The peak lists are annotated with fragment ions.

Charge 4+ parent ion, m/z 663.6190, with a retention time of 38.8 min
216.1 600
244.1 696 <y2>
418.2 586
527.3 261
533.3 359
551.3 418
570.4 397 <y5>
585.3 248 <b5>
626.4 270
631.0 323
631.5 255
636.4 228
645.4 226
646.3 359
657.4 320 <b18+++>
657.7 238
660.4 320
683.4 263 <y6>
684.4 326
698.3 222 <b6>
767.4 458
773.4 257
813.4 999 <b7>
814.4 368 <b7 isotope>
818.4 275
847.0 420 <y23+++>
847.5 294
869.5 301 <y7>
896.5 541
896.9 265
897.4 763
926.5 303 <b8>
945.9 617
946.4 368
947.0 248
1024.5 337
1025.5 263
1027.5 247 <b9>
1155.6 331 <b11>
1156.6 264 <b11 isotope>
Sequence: (+42.01)-AERGELDLTGAKQNTGVWLVKVPK
Assignment confidence: 0.99
Mods: acetylation on the N-terminus
Error: +1.0 ppm
Share of listed intensity explained: 36%
Bond coverage: 11 of 23
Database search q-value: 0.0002
Source protein: General transcription factor IIF subunit 2 (GTF2F2, P13984)
Residues: 2-25
Neutral mass: 2650.447 Da
Residues the ladder does not order: E2-E5, G10-A11, K12-V17, V20-V22, P23-K24

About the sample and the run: Species sampled: Homo sapiens. The sample: strain: HEK293A; material: cells; genotype: co-transfected NTD-RRP1B and CTD-PP1g split TurboID; treatment: biotin labeling; time: 4 h biotin labeling; extract: streptavidin affinity purification, on-bead digestion. Protease used: trypsin. Precursors were fragmented using HCD; instrument: LTQ Orbitrap. Fragments were measured at unit resolution, so match them within 0.5 m/z.